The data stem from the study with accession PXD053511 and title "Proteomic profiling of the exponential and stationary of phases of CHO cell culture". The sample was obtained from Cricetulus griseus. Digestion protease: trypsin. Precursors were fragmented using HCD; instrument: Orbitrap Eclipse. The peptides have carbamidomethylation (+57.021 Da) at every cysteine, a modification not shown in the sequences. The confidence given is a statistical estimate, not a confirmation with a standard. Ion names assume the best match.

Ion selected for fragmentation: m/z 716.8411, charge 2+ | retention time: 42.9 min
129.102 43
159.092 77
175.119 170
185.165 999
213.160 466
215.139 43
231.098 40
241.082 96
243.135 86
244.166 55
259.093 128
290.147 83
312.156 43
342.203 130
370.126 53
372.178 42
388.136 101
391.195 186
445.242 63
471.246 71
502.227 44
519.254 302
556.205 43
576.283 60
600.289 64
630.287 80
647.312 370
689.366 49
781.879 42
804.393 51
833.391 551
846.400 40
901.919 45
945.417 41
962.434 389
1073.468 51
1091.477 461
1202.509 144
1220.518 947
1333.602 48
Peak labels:
| m/z | ion |
|---|---|
| 159.092 | imm. W |
| 175.119 | y1+ |
| 185.165 | a2+ |
| 213.160 | b2+ |
| 215.139 | internal IE-CO |
| 231.098 | internal EE-CO |
| 241.082 | internal EE-H2O |
| 243.135 | internal IE |
| 259.093 | internal EE |
| 290.147 | y2+ |
| 342.203 | b3+ |
| 370.126 | internal EEE-H2O |
| 372.178 | internal IEE |
| 388.136 | internal EEE |
| 391.195 | y3+ |
| 471.246 | b4+ |
| 502.227 | y4-NH3+ |
| 519.254 | y4+ |
| 600.289 | b5+ |
| 630.287 | y5-NH3+ |
| 647.312 | y5+ |
| 833.391 | y6+ |
| 945.417 | y7-NH3+ |
| 962.434 | y7+ |
| 1073.468 | y8-H2O+ |
| 1091.477 | y8+ |
| 1202.509 | y9-H2O+ |
| 1220.518 | y9+ |
| 1333.602 | y10+ |
ID: VIEEEWQQTDR [99%]
Mods: none; Calculated mass: 1431.6630 Da; Mass error: +3.2 ppm; Share of listed intensity explained: 92%; Cleavages seen: 10 of 10; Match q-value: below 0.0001; Stretches of unproven order: none